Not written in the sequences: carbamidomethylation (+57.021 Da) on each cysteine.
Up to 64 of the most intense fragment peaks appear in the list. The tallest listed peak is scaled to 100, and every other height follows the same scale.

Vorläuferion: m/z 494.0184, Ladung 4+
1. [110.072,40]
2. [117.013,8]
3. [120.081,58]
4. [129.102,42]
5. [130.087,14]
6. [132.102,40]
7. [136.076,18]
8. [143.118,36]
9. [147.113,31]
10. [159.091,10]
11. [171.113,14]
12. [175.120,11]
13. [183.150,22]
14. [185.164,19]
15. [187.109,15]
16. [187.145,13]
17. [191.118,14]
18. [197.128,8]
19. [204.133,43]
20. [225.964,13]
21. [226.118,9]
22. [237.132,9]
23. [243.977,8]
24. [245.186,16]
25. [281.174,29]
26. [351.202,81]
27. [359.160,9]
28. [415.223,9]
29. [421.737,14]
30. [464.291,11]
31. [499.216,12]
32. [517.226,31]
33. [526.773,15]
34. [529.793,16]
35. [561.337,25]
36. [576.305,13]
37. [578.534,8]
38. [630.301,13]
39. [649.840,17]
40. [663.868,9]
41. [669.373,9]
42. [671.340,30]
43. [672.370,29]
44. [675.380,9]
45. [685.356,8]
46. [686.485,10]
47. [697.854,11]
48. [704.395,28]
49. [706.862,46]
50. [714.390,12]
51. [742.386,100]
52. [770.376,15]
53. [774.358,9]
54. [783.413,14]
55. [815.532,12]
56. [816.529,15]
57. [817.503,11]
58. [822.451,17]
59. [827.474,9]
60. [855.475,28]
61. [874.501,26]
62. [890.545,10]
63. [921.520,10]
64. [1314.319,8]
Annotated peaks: 110.07 -> H immonium, 120.08 -> F immonium, 129.10 -> y1-H2O, 130.09 -> y1-NH3, 143.12 -> GL-CO internal, 147.11 -> y1, 171.11 -> GL internal, 187.11 -> y2-NH3, 204.13 -> y2, 226.12 -> b2-H2O, 237.13 -> HV internal, 281.17 -> y5 2+, 351.20 -> y3, 359.16 -> b3, 464.29 -> y4, 499.22 -> b5-H2O, 517.23 -> b5, 526.77 -> b10 2+, 529.79 -> y9 2+, 561.34 -> y5, 576.31 -> b11 2+, 630.30 -> b6, 649.84 -> b12 2+, 663.87 -> y12-NH3 2+, 672.37 -> y12 2+, 675.38 -> y6, 697.85 -> b13-H2O 2+, 706.86 -> b13 2+, 822.45 -> y7, 921.52 -> y8
Shortlist:
- DKDTGLATLHVFNPIFGK [confident]
PTMs: none | Theoretical neutral mass: 1972.0418 Da | Error: +1.4 ppm | Order not fixed by the main ion series: D1-D3, T4-G5, A7-L9

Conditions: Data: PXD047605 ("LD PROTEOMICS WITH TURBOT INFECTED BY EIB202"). Sample origin: Scophthalmus maximus. Conditions of this sample: material: liver lipid droplets; time: 48 hours post-injection; treatment: PBS injection (control). Digestion enzyme: trypsin. Instrument: Q Exactive HF, HCD.